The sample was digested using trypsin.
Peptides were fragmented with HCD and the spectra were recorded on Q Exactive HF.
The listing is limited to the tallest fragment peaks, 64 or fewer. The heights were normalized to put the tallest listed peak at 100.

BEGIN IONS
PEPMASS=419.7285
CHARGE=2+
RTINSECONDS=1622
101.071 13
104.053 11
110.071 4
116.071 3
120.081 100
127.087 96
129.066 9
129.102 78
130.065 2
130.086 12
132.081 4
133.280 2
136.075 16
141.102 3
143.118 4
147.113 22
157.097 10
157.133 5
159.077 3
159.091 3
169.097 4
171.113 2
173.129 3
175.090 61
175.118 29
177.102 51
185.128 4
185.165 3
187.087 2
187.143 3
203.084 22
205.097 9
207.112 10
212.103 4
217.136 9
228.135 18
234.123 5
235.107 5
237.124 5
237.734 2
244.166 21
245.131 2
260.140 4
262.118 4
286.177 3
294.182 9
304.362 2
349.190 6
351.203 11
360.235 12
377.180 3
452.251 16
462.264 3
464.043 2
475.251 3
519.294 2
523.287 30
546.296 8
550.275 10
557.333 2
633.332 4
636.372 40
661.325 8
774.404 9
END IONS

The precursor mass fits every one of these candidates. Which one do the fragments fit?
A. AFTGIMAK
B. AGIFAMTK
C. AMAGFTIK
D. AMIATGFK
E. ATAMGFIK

Option: D; peptide: AMIATGFK. Matched b and y ions by option: 4 for A, 2 for B, 3 for C, 7 for D and 1 for E.

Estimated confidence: 99%
Fragment matches: imm M 104.053, imm F 120.081, y1-H2O 129.102, y1-NH3 130.086, y1 147.113, a2 175.090, b2 203.084, int. IAT 286.177, y2 294.182, y3 351.203, int. ATGF 377.180, y4 452.251, y5 523.287, y6 636.372